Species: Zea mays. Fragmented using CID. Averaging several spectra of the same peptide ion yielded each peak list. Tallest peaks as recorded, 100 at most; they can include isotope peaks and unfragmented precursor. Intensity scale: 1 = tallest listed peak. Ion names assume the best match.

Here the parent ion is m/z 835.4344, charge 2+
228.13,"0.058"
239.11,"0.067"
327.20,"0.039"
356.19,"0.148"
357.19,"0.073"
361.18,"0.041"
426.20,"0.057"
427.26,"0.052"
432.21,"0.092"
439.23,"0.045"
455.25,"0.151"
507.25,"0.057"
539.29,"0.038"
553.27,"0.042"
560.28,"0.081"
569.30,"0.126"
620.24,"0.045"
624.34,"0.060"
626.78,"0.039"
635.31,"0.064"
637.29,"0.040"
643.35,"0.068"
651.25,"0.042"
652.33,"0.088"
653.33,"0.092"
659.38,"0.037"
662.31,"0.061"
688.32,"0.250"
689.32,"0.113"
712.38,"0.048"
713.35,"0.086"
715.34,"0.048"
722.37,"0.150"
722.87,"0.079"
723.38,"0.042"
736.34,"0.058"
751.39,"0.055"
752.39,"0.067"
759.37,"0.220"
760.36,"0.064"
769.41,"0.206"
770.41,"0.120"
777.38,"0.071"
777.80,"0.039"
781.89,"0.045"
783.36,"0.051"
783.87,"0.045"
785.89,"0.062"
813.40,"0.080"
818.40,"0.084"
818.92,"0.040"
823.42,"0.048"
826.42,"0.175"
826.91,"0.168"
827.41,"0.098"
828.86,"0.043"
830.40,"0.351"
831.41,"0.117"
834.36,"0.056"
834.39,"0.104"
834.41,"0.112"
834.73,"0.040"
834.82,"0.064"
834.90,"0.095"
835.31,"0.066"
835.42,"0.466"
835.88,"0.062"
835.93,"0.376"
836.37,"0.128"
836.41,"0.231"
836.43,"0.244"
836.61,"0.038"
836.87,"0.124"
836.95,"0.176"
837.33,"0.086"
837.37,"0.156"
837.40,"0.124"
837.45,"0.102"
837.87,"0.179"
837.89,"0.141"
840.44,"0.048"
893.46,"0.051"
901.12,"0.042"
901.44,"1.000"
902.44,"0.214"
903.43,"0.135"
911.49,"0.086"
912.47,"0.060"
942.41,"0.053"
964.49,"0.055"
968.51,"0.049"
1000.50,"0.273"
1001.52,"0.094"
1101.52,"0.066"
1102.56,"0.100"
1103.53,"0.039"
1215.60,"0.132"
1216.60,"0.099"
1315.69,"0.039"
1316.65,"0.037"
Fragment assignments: [(901.44, "y9"), (835.42, "precursor^2"), (835.93, "precursor^2+i"), (830.40, "y8"), (1000.50, "y10"), (688.32, "y6"), (836.43, "precursor^2+2i"), (759.37, "y7"), (902.44, "y9+i"), (769.41, "b7"), (826.42, "precursor-H2O^2"), (826.91, "precursor-NH3^2"), (455.25, "b4"), (356.19, "b3"), (903.43, "y9+2i"), (1215.60, "y12"), (569.30, "b5"), (770.41, "b7+i"), (831.41, "y8+i"), (689.32, "y6+i"), (1216.60, "y12+i"), (827.41, "precursor-NH3^2+i"), (1001.52, "y10+i"), (432.21, "y4"), (653.33, "b6-NH3"), (652.33, "b6-H2O"), (713.35, "y14-NH3^2"), (911.49, "b9"), (560.28, "y5"), (357.19, "b3+i"), (777.38, "y15-NH3^2"), (752.39, "b7-NH3"), (1101.52, "y11"), (760.36, "y7+i"), (785.89, "y15^2"), (228.13, "b2"), (964.49, "b10-H2O"), (751.39, "b7-H2O"), (427.26, "a4"), (893.46, "b9-H2O"), (840.44, "b8"), (823.42, "b8-NH3"), (361.18, "y3")]
Proposed sequence: VQQVNTVAAAQQAADR
Estimated confidence: secure
Molecular formula: C68H116N24O25; Explained intensity: 61%; Bonds covered: 13 of 15; Order not shown by the fragments: A14-R16